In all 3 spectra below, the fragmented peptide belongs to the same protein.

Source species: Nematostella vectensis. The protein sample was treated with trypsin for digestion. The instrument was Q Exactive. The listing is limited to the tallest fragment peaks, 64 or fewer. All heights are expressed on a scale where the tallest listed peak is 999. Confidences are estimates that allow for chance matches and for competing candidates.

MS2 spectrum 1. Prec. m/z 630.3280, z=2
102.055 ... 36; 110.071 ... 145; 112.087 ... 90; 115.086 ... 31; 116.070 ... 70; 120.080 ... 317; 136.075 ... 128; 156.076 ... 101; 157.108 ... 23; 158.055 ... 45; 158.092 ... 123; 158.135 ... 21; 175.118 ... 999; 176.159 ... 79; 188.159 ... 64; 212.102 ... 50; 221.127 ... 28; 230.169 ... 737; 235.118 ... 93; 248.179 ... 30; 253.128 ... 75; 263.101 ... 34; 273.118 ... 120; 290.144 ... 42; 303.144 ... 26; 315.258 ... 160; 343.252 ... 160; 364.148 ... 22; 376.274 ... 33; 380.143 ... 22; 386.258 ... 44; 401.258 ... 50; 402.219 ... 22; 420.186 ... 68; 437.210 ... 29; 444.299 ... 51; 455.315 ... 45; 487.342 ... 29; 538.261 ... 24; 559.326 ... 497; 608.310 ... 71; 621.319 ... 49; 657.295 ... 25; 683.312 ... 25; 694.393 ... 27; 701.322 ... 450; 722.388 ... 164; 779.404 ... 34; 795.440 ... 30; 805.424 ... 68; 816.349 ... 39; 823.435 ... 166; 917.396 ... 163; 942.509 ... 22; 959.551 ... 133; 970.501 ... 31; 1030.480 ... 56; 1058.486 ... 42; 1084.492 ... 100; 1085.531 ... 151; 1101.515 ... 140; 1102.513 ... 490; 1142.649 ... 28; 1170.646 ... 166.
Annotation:
- y1, 175.118
- cleaved tag, 230.169
- b3, 559.326
- y5, 701.322
- F immonium, 120.080
- b5, 823.435
- b4, 722.388
- y7, 917.396
- b1, 343.252
- a1, 315.258
- b7, 1085.531
- Y immonium, 136.075
- y1-NH3, 158.092
- y2-NH3, 273.118
- R-NH3 immonium, 112.087
- y3-NH3, 420.186
- b5-H2O, 805.424
- b2, 444.299
- precursor-H2O++, 621.319
- y2, 290.144
- y6, 816.349
- FD internal, 263.101
- b6, 970.501
- a5, 795.440
- y3, 437.210
- a4, 694.393
- y5-H2O, 683.312
- y4, 538.261
- y1-H2O, 157.108
- TFD internal, 364.148
- a6, 942.509
- TDY internal, 380.143
Shortlist:
  [TMT6plex]-ITDYTFDR - very strong, 99%

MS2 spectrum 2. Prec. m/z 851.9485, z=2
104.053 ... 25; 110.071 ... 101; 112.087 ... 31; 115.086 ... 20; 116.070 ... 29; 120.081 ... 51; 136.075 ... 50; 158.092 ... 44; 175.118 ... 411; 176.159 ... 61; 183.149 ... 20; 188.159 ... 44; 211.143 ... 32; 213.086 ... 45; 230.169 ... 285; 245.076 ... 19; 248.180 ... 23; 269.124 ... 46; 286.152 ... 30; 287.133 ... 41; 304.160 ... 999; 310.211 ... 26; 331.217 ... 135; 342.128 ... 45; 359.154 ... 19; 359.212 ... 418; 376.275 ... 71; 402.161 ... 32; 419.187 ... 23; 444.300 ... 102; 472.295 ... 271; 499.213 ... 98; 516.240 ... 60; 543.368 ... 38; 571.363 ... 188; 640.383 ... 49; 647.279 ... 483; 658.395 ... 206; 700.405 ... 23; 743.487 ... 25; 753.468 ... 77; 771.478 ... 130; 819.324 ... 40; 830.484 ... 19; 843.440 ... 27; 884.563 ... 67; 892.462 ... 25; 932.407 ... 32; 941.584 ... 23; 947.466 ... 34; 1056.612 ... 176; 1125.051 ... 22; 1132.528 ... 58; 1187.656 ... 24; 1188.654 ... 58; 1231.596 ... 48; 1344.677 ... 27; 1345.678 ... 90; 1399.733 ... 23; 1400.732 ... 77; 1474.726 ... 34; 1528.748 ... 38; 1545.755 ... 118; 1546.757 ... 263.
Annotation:
- y2, 304.160
- y5, 647.279
- b1, 359.212
- y1, 175.118
- cleaved tag, 230.169
- b2, 472.295
- b4, 658.395
- b3, 571.363
- b8, 1056.612
- a1, 331.217
- b5, 771.478
- a2, 444.300
- y4-NH3, 499.213
- b5-H2O, 753.468
- b6, 884.563
- y4, 516.240
- y10, 1132.528
- b4-H2O, 640.383
- y11, 1231.596
- PDE internal, 342.128
- PD internal, 213.086
- y1-NH3, 158.092
- y2-NH3, 287.133
- y7, 819.324
- a3, 543.368
- y8, 932.407
- y3-NH3, 402.161
- R-NH3 immonium, 112.087
- y2-H2O, 286.152
- y12, 1344.677
- M immonium, 104.053
- a5, 743.487
- b9, 1187.656
- b7, 941.584
- b11, 1399.733
- y3, 419.187
- DE internal, 245.076
Shortlist:
  [TMT6plex]-EIVSLLGDMPDER - very strong, 99%

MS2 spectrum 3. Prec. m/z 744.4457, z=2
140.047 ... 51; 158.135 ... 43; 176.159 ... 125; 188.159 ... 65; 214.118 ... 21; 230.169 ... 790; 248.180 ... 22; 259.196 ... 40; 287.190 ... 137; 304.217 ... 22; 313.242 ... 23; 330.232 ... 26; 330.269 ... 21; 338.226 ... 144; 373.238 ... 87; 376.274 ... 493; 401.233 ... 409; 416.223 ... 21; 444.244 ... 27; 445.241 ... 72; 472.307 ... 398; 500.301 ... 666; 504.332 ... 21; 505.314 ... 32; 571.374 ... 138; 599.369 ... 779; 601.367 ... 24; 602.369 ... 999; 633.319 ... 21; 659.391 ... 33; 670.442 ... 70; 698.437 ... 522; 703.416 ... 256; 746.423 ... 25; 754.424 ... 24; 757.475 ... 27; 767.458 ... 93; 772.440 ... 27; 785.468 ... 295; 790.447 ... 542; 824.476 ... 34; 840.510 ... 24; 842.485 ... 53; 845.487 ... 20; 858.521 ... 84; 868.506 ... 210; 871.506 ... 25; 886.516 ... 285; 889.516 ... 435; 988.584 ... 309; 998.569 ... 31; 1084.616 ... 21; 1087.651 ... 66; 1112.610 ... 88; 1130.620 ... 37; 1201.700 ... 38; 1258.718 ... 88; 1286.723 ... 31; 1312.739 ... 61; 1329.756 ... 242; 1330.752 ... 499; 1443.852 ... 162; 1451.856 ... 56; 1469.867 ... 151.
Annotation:
- y3, 602.369
- cleaved tag, 230.169
- b4, 599.369
- b3, 500.301
- y5, 790.447
- b5, 698.437
- y1, 376.274
- y6, 889.516
- b2, 401.233
- a3, 472.307
- y7, 988.584
- b6, 785.468
- b7, 886.516
- y4, 703.416
- b7-H2O, 868.506
- a4, 571.374
- b1, 287.190
- b6-H2O, 767.458
- b9, 1112.610
- a2, 373.238
- a7, 858.521
- a5, 670.442
- y8, 1087.651
- a1, 259.196
- y9, 1201.700
- y2, 505.314
- y5-H2O, 772.440
- a6, 757.475
- y6-H2O, 871.506
- NV internal, 214.118
- a9, 1084.616
Shortlist:
  [TMT6plex]-GNVVVSTPEK[TMT6plex] - very strong, 99%

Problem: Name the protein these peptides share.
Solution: U5 small nuclear ribonucleoprotein 200 kDa helicase (NEMVEDRAFT_v1g158557, A7RH22).